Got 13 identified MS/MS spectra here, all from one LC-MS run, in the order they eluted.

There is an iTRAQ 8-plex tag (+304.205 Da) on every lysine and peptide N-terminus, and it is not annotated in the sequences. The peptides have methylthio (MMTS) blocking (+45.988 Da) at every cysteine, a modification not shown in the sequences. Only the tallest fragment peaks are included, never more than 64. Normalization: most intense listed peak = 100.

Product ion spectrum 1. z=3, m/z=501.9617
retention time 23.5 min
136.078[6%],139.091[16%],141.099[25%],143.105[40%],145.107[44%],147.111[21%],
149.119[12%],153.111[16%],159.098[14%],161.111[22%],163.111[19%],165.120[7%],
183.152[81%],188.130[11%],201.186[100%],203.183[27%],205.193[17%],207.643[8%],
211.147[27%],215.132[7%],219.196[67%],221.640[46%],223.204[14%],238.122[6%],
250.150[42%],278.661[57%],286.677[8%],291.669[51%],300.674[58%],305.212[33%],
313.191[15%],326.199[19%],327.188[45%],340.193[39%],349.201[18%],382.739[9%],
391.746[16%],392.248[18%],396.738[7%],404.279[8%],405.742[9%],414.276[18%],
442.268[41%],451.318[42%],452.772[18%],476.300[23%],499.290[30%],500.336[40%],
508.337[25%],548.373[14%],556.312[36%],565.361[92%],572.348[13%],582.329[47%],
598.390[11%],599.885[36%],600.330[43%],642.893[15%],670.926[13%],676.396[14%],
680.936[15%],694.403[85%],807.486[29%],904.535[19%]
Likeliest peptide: HGTPLEGGK
Reliability: confident, 99%
Theoretical neutral mass: 1502.8667 Da; Matched intensity: 45%; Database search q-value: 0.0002; Observed mass: 1502.863 Da
Labelled peaks: {"221.640": "b1 2+", "250.150": "b2 2+", "291.669": "b3-H2O 2+", "300.674": "b3 2+", "305.212": "whole tag", "340.193": "b4-H2O 2+", "349.201": "b4 2+", "396.738": "b5-H2O 2+", "405.742": "b5 2+", "414.276": "a1", "442.268": "b1", "451.318": "y1", "452.772": "y6 2+", "499.290": "b2", "508.337": "y2", "565.361": "y3", "572.348": "a3", "582.329": "b3-H2O", "600.330": "b3", "676.396": "y4-H2O", "694.403": "y4", "807.486": "y5", "904.535": "y6"}

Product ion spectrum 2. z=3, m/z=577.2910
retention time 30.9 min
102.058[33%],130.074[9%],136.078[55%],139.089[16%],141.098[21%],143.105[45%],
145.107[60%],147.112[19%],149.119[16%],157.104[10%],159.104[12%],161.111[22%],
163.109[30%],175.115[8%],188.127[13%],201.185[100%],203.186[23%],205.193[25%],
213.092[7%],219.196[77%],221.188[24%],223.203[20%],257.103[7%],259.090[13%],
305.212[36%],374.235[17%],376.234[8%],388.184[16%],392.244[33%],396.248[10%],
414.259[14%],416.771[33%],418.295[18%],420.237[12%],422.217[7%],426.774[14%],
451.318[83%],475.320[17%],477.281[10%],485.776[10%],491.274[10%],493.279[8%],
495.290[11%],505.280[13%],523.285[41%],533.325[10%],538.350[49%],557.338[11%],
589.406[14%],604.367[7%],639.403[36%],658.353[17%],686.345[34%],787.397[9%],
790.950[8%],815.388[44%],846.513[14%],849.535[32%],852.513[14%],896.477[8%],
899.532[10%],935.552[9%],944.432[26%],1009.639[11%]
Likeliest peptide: SMYEEM(ox)TSK
Reliability: confident, 99%
Theoretical neutral mass: 1728.8524 Da; Matched intensity: 29%; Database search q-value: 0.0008; Observed mass: 1728.851 Da
Labelled peaks: {"305.212": "whole tag", "392.244": "b1", "451.318": "y1", "495.290": "a2", "523.285": "b2", "538.350": "y2", "639.403": "y3", "658.353": "a3", "686.345": "b3", "787.397": "a4", "815.388": "b4", "944.432": "b5"}

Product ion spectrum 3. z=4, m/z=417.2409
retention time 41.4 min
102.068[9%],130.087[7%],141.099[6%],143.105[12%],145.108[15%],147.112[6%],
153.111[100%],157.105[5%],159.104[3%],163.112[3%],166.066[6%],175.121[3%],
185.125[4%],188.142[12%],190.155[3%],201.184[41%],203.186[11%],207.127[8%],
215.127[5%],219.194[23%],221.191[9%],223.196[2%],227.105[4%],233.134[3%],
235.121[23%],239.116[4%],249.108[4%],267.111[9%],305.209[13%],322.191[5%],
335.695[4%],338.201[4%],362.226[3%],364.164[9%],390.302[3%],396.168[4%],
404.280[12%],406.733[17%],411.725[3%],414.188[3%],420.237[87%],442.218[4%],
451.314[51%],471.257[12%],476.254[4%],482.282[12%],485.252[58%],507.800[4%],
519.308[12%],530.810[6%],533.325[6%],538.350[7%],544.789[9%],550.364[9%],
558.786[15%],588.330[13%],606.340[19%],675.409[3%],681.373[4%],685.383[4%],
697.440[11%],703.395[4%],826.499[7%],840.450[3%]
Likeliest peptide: DVSPHEFVK
Reliability: confident, 99%
Theoretical neutral mass: 1664.9347 Da; Matched intensity: 39%; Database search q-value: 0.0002; Observed mass: 1664.934 Da
Labelled peaks: {"364.164": "internal PHE", "411.725": "b5-H2O 2+", "420.237": "b1", "451.314": "y1", "482.282": "y5 2+", "485.252": "b6 2+", "519.308": "b2", "530.810": "y6 2+", "558.786": "b7 2+", "588.330": "b3-H2O", "606.340": "b3", "685.383": "b4-H2O", "703.395": "b4", "826.499": "y4", "840.450": "b5"}

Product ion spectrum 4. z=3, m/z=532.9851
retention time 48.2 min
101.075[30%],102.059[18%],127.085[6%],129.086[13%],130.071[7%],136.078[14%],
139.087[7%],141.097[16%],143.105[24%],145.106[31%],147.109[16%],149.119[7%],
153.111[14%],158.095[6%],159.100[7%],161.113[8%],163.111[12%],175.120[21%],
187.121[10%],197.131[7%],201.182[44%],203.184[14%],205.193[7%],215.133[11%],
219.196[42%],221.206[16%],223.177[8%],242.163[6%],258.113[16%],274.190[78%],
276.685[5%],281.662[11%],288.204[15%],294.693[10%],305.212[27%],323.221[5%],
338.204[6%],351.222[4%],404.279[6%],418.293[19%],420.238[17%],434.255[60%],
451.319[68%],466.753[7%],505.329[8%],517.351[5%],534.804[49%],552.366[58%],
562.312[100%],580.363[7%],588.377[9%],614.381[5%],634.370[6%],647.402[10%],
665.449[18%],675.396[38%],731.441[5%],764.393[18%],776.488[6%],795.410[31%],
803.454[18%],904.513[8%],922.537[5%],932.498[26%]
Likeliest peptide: EQIQELTK
Reliability: confident, 99%
Theoretical neutral mass: 1595.9344 Da; Matched intensity: 36%; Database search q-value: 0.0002; Observed mass: 1595.933 Da
Labelled peaks: {"276.685": "y2 2+", "305.212": "whole tag", "434.255": "b1", "451.319": "y1", "552.366": "y2", "562.312": "b2", "647.402": "a3", "665.449": "y3", "675.396": "b3", "776.488": "y4-H2O", "803.454": "b4", "932.498": "b5"}

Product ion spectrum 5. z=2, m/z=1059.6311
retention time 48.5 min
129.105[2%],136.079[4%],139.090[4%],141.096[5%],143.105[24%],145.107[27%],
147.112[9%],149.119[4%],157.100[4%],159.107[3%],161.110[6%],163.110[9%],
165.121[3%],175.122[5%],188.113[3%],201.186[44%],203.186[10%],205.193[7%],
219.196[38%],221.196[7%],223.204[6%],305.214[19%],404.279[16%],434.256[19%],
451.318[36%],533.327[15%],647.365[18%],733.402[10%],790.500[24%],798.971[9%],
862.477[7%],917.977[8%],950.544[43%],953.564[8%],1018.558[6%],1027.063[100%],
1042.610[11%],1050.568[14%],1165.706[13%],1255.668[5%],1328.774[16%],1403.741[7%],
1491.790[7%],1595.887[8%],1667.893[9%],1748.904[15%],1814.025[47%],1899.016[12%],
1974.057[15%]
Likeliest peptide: EVAEKYPEIK
Reliability: confident, 99%
Theoretical neutral mass: 2117.2500 Da; Matched intensity: 22%; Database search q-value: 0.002; Observed mass: 2117.248 Da
Labelled peaks: {"136.079": "Imm-Y", "305.214": "whole tag", "434.256": "b1", "451.318": "y1", "533.327": "b2", "733.402": "b4", "790.500": "y4", "953.564": "y5", "1165.706": "b5", "1328.774": "b6"}

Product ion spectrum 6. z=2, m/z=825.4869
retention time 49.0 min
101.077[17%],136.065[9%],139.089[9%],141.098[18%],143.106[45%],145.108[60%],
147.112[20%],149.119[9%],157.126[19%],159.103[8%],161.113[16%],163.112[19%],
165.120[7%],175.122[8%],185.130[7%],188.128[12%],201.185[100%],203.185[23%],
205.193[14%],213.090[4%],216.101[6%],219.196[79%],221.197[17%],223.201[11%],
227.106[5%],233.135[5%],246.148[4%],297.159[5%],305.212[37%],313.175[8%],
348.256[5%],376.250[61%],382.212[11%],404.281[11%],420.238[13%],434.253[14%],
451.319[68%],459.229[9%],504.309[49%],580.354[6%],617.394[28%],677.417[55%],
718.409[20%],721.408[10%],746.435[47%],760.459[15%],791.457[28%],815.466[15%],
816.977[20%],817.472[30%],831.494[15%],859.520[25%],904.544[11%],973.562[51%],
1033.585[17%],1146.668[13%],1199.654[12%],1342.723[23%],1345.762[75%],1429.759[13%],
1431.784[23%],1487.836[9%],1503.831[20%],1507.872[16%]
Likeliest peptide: AQIEINPEK
Reliability: confident, 99%
Theoretical neutral mass: 1648.9609 Da; Matched intensity: 39%; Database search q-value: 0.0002; Observed mass: 1648.959 Da
Labelled peaks: {"305.212": "whole tag", "348.256": "a1", "376.250": "b1", "451.319": "y1", "504.309": "b2", "617.394": "b3", "677.417": "y3", "746.435": "b4", "791.457": "y4", "816.977": "precursor-NH3 2+", "817.472": "precursor-NH3 2+ 13C", "859.520": "b5", "904.544": "y5", "973.562": "b6", "1033.585": "y6", "1146.668": "y7", "1199.654": "b8"}

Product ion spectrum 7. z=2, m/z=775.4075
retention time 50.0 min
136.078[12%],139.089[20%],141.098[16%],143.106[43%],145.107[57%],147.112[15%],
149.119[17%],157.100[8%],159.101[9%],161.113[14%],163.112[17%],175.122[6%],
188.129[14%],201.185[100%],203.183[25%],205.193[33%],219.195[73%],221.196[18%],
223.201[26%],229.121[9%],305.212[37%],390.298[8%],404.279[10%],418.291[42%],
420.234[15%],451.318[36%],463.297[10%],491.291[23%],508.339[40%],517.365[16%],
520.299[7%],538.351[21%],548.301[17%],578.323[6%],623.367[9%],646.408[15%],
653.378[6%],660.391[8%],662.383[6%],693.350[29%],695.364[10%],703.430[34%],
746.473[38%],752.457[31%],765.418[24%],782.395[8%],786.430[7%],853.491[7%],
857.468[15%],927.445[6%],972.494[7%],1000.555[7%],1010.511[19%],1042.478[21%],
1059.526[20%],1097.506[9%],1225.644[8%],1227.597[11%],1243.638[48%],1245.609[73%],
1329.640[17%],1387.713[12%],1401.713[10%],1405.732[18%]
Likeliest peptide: WSDAYDGK
Reliability: confident, 99%
Theoretical neutral mass: 1548.8034 Da; Matched intensity: 21%; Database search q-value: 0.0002; Observed mass: 1548.800 Da
Labelled peaks: {"305.212": "whole tag", "420.234": "y5-H2O 2+", "451.318": "y1", "463.297": "a1", "491.291": "b1", "508.339": "y2", "578.323": "b2", "623.367": "y3", "693.350": "b3", "786.430": "y4", "857.468": "y5", "927.445": "b5", "972.494": "y6", "1042.478": "b6", "1059.526": "y7"}
Probable second peptide in the scan: NEFSLDSK, 2+, precursor 774.43. Ions: y2 538.351, b2 548.301, y3 653.378, b3 695.364, b4 782.395, y5 853.491, y6 1000.555, b6 1010.511

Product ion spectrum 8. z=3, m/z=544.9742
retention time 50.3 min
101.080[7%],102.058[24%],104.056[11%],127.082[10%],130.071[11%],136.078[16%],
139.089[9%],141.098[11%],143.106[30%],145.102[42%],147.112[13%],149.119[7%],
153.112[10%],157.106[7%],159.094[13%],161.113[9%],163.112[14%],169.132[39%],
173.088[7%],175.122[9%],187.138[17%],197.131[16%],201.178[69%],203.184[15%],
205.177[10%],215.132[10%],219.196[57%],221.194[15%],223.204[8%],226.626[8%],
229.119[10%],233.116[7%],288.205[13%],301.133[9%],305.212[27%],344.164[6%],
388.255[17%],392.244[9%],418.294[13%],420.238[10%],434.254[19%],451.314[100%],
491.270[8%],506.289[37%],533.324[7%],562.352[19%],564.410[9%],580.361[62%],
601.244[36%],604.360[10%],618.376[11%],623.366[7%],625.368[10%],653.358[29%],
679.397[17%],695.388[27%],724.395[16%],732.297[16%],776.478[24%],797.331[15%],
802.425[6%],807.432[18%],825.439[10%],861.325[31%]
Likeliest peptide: SNFATLDEK
Reliability: confident, 99%
Theoretical neutral mass: 1631.8980 Da; Matched intensity: 31%; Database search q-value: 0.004; Observed mass: 1631.901 Da
Labelled peaks: {"305.212": "whole tag", "392.244": "b1", "451.314": "y1", "506.289": "b2", "562.352": "y2-H2O", "580.361": "y2", "625.368": "a3", "653.358": "b3", "695.388": "y3", "724.395": "b4", "807.432": "b5-H2O", "825.439": "b5"}

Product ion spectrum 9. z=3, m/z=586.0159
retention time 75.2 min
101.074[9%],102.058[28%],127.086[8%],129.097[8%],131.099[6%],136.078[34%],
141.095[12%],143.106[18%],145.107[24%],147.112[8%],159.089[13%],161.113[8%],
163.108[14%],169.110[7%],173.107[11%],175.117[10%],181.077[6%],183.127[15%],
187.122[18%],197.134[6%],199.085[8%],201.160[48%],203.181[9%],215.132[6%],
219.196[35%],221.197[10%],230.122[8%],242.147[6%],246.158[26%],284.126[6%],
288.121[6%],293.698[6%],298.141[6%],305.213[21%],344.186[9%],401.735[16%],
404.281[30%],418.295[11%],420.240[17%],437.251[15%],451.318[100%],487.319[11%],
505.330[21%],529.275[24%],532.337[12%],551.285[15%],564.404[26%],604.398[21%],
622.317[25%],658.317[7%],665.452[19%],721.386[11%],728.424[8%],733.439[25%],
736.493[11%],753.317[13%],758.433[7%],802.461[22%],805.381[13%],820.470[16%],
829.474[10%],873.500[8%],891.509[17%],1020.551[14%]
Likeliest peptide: VTVESAEATLK
Reliability: confident, 99%
Theoretical neutral mass: 1755.0239 Da; Matched intensity: 36%; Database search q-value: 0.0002; Observed mass: 1755.026 Da
Labelled peaks: {"288.121": "internal ESA", "305.213": "whole tag", "404.281": "b1", "451.318": "y1", "487.319": "b2-H2O", "505.330": "b2", "564.404": "y2", "604.398": "b3", "665.452": "y3", "733.439": "b4", "736.493": "y4", "802.461": "b5-H2O", "820.470": "b5", "873.500": "b6-H2O", "891.509": "b6", "1020.551": "b7"}

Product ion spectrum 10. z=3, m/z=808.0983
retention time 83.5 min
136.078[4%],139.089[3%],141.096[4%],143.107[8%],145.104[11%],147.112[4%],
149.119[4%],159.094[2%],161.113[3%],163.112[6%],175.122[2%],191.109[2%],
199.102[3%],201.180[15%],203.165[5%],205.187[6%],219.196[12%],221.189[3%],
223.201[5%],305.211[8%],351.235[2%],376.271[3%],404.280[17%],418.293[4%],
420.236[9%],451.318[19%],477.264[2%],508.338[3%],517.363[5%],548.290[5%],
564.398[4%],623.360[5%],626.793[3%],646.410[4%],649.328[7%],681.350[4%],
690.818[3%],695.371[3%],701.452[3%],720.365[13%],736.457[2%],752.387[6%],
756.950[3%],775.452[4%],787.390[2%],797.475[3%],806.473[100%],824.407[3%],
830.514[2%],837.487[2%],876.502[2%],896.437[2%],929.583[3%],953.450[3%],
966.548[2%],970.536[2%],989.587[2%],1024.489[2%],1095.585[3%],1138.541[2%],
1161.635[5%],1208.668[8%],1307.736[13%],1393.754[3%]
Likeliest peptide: DQFEEANNQIVEHLK
Reliability: fairly confident, 90%
Theoretical neutral mass: 2421.2750 Da; Matched intensity: 17%; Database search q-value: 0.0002; Observed mass: 2421.273 Da
Labelled peaks: {"305.211": "whole tag", "351.235": "y3 2+", "420.236": "b1", "451.318": "y1", "548.290": "b2", "564.398": "y2", "695.371": "b3", "701.452": "y3", "824.407": "b4", "830.514": "y4", "929.583": "y5", "953.450": "b5", "1024.489": "b6", "1138.541": "b7"}

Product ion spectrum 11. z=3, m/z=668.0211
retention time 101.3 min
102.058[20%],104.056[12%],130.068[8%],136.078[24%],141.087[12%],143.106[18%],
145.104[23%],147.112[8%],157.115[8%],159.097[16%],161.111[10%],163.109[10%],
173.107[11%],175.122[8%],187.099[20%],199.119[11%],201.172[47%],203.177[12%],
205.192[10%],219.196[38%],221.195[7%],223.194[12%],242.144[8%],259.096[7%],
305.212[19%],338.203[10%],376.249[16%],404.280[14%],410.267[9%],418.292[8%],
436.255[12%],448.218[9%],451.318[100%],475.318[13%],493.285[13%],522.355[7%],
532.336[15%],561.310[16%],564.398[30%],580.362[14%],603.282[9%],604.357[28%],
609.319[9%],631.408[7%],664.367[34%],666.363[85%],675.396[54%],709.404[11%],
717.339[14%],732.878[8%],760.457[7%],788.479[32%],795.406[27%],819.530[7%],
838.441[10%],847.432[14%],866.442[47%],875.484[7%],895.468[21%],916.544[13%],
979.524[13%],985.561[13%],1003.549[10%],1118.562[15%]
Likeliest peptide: MLDMALQGEEEK
Reliability: confident, 99%
Theoretical neutral mass: 2001.0372 Da; Matched intensity: 27%; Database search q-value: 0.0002; Observed mass: 2001.041 Da
Labelled peaks: {"305.212": "whole tag", "436.255": "b1", "451.318": "y1", "580.362": "y2", "664.367": "b3", "709.404": "y3", "795.406": "b4", "838.441": "y4", "866.442": "b5", "895.468": "y5", "979.524": "b6"}

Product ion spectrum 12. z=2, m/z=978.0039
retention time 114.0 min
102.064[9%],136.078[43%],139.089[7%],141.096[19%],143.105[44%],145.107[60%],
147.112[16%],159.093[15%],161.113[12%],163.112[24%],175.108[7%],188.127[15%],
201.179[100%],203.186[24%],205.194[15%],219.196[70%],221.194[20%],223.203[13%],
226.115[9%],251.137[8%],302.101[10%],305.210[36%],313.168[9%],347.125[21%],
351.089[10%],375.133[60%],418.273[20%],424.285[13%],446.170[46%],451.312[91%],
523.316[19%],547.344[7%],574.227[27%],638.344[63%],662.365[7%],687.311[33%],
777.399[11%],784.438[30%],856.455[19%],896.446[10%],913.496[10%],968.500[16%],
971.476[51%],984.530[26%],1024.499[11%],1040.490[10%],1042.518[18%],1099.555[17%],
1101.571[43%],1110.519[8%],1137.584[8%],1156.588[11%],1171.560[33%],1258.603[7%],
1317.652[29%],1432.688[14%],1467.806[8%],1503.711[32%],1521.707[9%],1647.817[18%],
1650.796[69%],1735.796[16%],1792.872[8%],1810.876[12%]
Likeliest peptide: FADFADAEFGEK
Reliability: confident, 99%
Theoretical neutral mass: 1953.9934 Da; Matched intensity: 33%; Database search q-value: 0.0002; Observed mass: 1953.993 Da
Labelled peaks: {"305.210": "whole tag", "424.285": "a1", "451.312": "y1", "523.316": "b2", "638.344": "b3", "784.438": "y4", "856.455": "b5", "913.496": "y5", "971.476": "b6", "984.530": "y6", "1024.499": "b7-H2O", "1042.518": "b7", "1099.555": "y7", "1171.560": "b8", "1317.652": "y9", "1432.688": "y10", "1503.711": "y11"}

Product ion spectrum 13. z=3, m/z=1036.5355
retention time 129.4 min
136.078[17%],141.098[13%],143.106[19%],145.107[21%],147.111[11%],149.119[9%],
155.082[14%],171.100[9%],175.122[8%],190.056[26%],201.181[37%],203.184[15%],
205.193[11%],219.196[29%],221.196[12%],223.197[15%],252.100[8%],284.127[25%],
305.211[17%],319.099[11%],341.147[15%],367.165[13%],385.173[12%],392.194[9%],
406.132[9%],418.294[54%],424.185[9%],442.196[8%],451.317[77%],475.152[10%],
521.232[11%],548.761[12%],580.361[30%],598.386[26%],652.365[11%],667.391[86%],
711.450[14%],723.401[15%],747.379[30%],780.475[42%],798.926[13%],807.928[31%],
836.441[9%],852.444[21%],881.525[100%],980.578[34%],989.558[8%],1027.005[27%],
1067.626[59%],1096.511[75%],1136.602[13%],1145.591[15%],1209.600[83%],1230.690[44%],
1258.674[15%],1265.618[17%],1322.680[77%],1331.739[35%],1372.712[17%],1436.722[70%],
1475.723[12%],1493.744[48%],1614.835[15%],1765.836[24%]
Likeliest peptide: ISMSEEDLLNGPGETYSVTLSEK
Reliability: confident, 99%
Theoretical neutral mass: 3106.5841 Da; Matched intensity: 64%; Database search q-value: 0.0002; Observed mass: 3106.585 Da
Labelled peaks: {"136.078": "Imm-Y", "155.082": "internal GP", "305.211": "whole tag", "341.147": "internal GPGE", "385.173": "internal PGET", "418.294": "b1", "451.317": "y1", "580.361": "y2", "667.391": "y3", "723.401": "b4", "780.475": "y4", "798.926": "y12-H2O 2+", "807.928": "y12 2+", "836.441": "y13 2+", "852.444": "b5", "881.525": "y5", "1067.626": "y7", "1096.511": "b7", "1209.600": "b8", "1230.690": "y8", "1322.680": "b9", "1331.739": "y9", "1436.722": "b10", "1475.723": "b11-H2O", "1493.744": "b11", "1614.835": "y12"}

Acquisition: The study's record names Lupinus albus and Lupinus mutabilis. The study asks how sugar starvation and asparagine feeding change the proteome of lupin embryonic axes, with a focus on lipid breakdown, peroxisomes and autophagy. Embryonic axes of white lupin and Andean lupin were isolated from imbibed seeds and cultured for 96 h in the dark on Heller medium with or without 60 mM sucrose, each with or without 35 mM asparagine. Proteins were compared by multiplexed iTRAQ labelling in three independent experiments. Experimental condition: material: embryonic axes; time: 96 h in vitro culture; medium: Heller medium. The proteins underwent trypsin digestion. The mass spectrometer used for acquisition was Q Exactive.